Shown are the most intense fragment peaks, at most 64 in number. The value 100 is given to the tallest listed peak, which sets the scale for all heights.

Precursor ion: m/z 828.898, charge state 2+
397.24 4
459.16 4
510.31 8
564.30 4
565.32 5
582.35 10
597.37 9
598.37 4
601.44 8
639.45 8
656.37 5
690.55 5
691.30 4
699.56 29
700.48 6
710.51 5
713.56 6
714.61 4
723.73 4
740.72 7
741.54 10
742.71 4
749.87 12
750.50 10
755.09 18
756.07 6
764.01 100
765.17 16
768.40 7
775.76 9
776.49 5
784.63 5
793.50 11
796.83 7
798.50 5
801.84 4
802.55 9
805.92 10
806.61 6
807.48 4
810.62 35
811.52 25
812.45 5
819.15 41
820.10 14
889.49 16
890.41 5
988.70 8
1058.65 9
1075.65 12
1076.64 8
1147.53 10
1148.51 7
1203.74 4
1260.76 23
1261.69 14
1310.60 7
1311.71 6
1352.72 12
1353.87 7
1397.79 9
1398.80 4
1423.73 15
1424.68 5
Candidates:
  ASTHGQSVSYEYISK | 0.99
PTMs: none; Source protein: Petrobactin-binding protein YclQ (yclQ, P94421); Species: Bacillus subtilis; Observed mass: 1655.781 Da
Assignments:
397.24 4 b4
459.16 4 unassigned
510.31 8 y4
564.30 4 b6-H2O
565.32 5 b6-NH3
582.35 10 b6
597.37 9 unassigned
598.37 4 unassigned
601.44 8 unassigned
639.45 8 y5
656.37 5 unassigned
690.55 5 unassigned
691.30 4 unassigned
699.56 29 y12(2+)
700.48 6 unassigned
710.51 5 unassigned
713.56 6 unassigned
714.61 4 unassigned
723.73 4 unassigned
740.72 7 unassigned
741.54 10 unassigned
742.71 4 unassigned
749.87 12 y13(2+)
750.50 10 unassigned
755.09 18 unassigned
756.07 6 unassigned
764.01 100 unassigned
765.17 16 unassigned
768.40 7 b8
775.76 9 unassigned
776.49 5 unassigned
784.63 5 unassigned
793.50 11 y14(2+)
796.83 7 unassigned
798.50 5 unassigned
801.84 4 unassigned
802.55 9 y6
805.92 10 unassigned
806.61 6 unassigned
807.48 4 unassigned
810.62 35 unassigned
811.52 25 unassigned
812.45 5 unassigned
819.15 41 unassigned
820.10 14 unassigned
889.49 16 y7
890.41 5 y7 M+1
988.70 8 y8
1058.65 9 y9-NH3
1075.65 12 y9
1076.64 8 y9 M+1
1147.53 10 b11
1148.51 7 b11 M+1
1203.74 4 y10
1260.76 23 y11
1261.69 14 y11 M+1
1310.60 7 b12
1311.71 6 b12 M+1
1352.72 12 unassigned
1353.87 7 unassigned
1397.79 9 y12
1398.80 4 y12 M+1
1423.73 15 b13
1424.68 5 b13 M+1

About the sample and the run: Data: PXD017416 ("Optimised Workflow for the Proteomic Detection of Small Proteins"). The sample material stems from Bacillus subtilis subsp. subtilis str. 168. Conditions of this sample: strain: 168 trp+; material: cells (intracellular proteins); extract: Lys-C digest; method: LTQ Orbitrap Elite, CID. Fragmentation by CID. Fragments were measured at unit resolution, so match them within 0.5 m/z.